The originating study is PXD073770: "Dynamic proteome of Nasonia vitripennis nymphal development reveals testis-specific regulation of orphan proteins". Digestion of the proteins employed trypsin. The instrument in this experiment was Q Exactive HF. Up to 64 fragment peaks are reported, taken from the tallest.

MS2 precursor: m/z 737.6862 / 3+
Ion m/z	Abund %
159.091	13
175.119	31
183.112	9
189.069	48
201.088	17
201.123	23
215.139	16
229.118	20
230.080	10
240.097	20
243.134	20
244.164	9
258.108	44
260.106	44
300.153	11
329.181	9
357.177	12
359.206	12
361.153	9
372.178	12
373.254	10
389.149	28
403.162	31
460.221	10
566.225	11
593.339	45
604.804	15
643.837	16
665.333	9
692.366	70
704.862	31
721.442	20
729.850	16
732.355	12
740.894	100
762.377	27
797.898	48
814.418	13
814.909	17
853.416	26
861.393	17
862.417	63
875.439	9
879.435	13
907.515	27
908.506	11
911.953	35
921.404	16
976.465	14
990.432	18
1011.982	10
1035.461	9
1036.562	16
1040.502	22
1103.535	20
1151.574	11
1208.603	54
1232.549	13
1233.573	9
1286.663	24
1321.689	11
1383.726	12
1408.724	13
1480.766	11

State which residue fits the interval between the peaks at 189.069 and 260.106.
The step is 71.037; alanine (A) has residue mass 71.037 and matches it.

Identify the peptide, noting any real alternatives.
{"MGAEVEADSLGDEWKGYVVR": "firm"}

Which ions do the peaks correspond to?
- y1 +R, 175.119
- y3 +VV, 373.254
- y5 +GY, 593.339
- y6 +K, 721.442
- y7 +W, 907.515
- y8 +E, 1036.562
- y9 +D, 1151.574
- y10 +G, 1208.603
- y10^2, 604.804
- y11 +L, 1321.689
- y12 +S, 1408.724
- y12^2, 704.862
- y13^2 +D, 762.377
- y14^2 +A, 797.898
- y15^2 +E, 862.417
- y16^2 +V, 911.953
- y17^2 +E, 976.465
- y18^2 +A, 1011.982
- y19^2 +G, 1040.502
- b2 +MG, 189.069
- b3 +A, 260.106
- b4 +E, 389.149
- y15-H2O^2, 853.416
- a4, 361.153
- int(SL-H2O), 183.112
- int(AE), 201.088
- int(SL), 201.123
- int(EV), 229.118
- int(GAE-H2O), 240.097
- int(GAE), 258.108
- int(AEV), 300.153
- int(GAEV), 357.177
- imm. W, 159.091

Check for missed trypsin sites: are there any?
1, located after K15.

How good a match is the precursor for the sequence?
Theoretical m/z 737.6844; mass error +2.4 ppm.